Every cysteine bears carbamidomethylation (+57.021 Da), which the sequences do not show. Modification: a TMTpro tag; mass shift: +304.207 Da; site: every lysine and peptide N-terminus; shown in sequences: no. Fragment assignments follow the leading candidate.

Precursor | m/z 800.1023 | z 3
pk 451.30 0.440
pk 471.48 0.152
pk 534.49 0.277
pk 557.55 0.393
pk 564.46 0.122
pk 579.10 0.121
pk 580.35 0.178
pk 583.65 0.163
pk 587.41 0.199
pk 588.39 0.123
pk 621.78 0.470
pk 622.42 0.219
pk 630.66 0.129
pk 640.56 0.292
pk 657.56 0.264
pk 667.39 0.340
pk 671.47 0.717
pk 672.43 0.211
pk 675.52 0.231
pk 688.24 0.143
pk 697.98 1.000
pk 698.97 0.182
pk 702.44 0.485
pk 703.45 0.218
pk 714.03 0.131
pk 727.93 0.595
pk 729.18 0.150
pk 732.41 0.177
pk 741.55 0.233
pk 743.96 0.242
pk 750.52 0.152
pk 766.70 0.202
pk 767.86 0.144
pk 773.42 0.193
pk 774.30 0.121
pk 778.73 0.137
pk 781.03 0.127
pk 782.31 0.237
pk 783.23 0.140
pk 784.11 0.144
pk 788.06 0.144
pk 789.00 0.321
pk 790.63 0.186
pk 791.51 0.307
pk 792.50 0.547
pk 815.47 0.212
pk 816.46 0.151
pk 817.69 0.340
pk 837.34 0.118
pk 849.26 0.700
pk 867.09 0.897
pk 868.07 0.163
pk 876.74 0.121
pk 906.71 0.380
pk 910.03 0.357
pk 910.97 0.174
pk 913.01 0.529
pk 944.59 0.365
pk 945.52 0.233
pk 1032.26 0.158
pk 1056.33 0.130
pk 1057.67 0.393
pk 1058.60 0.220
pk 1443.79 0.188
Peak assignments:
m/z 587.41: y5
m/z 702.44: y6 +N[Deamidated]
m/z 815.47: y7 +I
m/z 944.59: y8 +E
m/z 1057.67: y9 +L
m/z 579.10: y10^2 +V
m/z 675.52: b4
m/z 471.48: b6^2 +HE
m/z 557.55: b8^2 +GD
m/z 621.78: b9^2 +E
m/z 671.47: b10^2 +V
m/z 727.93: b11^2 +L
m/z 792.50: b12^2 +E
m/z 849.26: b13^2 +I
m/z 906.71: b14^2 +N[Deamidated]
m/z 1056.33: b17^2 +GIE
m/z 657.56: b4-H2O
m/z 534.49: a3
m/z 703.45: y6 iso1
m/z 945.52: y8 iso1
m/z 1058.60: y9 iso1
Proposed peptide: SGLLHEGDEVLEIN[Deamidated]GIEIR [98%]
Formula: C98[13C]7H173N25[15N]2O36; Mass error: +5.8 ppm; Matched intensity: 42%; Backbone bonds with an ion: 10 of 18; Neutral mass: 2397.285 Da

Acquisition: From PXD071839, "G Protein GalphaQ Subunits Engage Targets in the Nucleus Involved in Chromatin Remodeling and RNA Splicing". Organism of origin: Homo sapiens. Experimental condition: strain: HEK293A; material: cells; extract: streptavidin pulldown of biotinylated proteins; multiplexed conditions: Galphaq(Q209L)-TurboID, Galphaq(wild type)-TurboID, TurboID-CaaX control. Protease: trypsin. Instrument: Orbitrap Fusion; fragmentation: CID. Fragment tolerance: 0.5 m/z.